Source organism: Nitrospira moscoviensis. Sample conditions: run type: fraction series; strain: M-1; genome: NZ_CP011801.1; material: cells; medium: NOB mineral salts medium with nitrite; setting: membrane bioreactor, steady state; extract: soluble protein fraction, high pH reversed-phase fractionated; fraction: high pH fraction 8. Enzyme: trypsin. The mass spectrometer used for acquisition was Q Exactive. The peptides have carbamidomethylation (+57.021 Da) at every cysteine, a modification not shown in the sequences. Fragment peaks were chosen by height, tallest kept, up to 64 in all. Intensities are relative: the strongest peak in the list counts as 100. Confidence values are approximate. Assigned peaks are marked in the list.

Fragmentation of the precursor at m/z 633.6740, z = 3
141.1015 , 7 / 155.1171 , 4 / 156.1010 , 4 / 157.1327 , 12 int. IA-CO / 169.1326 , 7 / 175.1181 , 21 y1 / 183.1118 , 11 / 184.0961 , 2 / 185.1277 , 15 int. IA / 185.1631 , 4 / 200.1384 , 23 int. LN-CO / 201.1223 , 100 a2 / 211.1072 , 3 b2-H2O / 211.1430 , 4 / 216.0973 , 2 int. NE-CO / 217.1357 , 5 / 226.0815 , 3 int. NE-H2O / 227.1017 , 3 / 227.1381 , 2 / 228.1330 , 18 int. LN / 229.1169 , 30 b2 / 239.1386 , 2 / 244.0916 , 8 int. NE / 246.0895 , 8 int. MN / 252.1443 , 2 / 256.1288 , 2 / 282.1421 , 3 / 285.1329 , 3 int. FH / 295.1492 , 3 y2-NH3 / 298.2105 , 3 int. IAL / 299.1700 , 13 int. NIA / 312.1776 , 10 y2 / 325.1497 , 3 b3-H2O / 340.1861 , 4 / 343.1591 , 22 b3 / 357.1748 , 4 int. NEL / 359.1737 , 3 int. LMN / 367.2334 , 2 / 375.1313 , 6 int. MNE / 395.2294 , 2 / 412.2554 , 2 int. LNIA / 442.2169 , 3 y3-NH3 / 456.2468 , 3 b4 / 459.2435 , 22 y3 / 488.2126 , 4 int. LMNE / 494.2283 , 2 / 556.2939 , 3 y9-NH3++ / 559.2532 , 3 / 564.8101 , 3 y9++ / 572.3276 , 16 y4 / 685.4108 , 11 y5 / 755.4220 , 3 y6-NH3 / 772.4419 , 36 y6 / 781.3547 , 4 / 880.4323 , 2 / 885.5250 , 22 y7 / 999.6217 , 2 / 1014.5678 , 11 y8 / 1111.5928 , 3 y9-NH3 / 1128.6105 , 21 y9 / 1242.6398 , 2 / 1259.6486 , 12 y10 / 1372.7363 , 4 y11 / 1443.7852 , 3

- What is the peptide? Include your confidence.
  DLNIALMNELSLIFHR
Est. probability: 99%

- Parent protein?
  UDP-glucose/GDP-mannose dehydrogenase family protein (NITMOv2_3370, A0A0K2GGL3), residues 215 to 230.